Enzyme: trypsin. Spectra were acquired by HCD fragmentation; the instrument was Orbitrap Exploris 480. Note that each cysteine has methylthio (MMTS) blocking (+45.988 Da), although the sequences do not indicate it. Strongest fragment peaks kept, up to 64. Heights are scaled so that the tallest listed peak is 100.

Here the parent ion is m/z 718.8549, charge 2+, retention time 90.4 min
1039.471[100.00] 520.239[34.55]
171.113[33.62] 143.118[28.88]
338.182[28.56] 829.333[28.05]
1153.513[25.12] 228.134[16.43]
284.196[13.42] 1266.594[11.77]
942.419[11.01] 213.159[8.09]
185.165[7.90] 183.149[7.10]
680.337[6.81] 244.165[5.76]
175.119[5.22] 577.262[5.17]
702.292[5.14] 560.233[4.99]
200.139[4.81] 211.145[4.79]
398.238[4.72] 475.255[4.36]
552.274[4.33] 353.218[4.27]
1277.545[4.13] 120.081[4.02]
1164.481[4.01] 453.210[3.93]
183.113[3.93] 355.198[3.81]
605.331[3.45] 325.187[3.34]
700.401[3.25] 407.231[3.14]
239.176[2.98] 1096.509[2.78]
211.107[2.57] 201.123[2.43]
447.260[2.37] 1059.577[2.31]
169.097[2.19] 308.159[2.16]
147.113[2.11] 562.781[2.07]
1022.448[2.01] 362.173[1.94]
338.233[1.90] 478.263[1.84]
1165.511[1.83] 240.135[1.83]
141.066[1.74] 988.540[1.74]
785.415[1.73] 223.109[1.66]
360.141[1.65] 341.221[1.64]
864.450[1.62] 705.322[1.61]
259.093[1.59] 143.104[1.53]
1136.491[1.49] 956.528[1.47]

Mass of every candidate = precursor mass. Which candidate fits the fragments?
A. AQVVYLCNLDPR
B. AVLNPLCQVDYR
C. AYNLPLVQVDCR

B.

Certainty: very strong
Peak labels: y8 1039.471 | y8 2+ 520.239 | b2 171.113 | a2 143.118 | y2 338.182 | y6 829.333 | y9 1153.513 | int LN 228.134 | b3 284.196 | y10 1266.594 | y7 942.419 | int VL 213.159 | int VL-CO 185.165 | int PL-CO 183.149 | y5 680.337 | y1 175.119 | y9 2+ 577.262 | int PLCQVD 702.292 | int LN-CO 200.139 | int PL 211.145 | b4 398.238 | y4 552.274 | y3 453.210 | int LNP 325.187 | y8-NH3 1022.448 | b5-NH3 478.263 | int PLC 360.141 | y9-NH3 1136.491